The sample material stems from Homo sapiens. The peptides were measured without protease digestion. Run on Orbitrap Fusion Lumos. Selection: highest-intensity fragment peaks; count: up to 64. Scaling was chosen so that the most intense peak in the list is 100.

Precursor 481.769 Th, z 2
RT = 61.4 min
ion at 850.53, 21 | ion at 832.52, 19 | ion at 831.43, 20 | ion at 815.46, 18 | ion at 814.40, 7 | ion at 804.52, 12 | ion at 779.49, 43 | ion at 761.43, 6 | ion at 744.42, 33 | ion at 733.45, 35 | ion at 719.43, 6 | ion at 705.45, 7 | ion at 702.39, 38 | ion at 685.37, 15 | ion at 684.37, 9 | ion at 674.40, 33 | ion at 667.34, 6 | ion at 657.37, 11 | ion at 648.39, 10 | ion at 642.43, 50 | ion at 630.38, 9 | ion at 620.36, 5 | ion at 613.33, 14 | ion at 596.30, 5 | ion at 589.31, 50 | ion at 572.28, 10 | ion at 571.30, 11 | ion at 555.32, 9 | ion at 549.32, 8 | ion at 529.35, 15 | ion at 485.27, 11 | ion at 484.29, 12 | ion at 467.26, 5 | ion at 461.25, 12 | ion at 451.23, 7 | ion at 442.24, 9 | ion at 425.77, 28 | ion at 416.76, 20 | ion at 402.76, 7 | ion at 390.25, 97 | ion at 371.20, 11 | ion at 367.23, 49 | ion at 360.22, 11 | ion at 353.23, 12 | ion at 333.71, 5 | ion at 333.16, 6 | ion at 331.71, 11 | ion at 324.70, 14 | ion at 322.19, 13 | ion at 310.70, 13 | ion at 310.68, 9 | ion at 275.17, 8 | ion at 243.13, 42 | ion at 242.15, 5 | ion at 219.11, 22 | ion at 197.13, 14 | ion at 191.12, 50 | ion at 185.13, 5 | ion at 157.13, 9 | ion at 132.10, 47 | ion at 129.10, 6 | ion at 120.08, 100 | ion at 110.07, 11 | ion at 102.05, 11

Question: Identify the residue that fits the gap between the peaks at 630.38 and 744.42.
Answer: The spacing comes out at 114.04. That corresponds to asparagine (N), residue mass 114.04.

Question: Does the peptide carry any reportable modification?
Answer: None.

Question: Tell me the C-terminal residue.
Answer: Leucine or isoleucine [L/I].

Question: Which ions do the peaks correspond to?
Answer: 132.10: y1; 630.38: y5; 744.42: y6; 815.46: y7; 219.11: b2; 333.16: b3; 461.25: b4; 589.31: b5; 702.39: b6; 831.43: b7; 243.13: y2-H2O; 571.30: b5-H2O; 572.28: b5-NH3; 685.37: b6-NH3; 814.40: b7-NH3; 191.12: a2; 674.40: a6; 371.20: internal NKQ; 442.24: internal ANKQ; 484.29: internal NKQL; 102.05: immonium E; 120.08: immonium F

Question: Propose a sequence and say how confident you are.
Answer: FANKQLEL
Match probability: 99%

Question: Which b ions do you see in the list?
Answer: b2, b3, b4, b5, b6 and b7.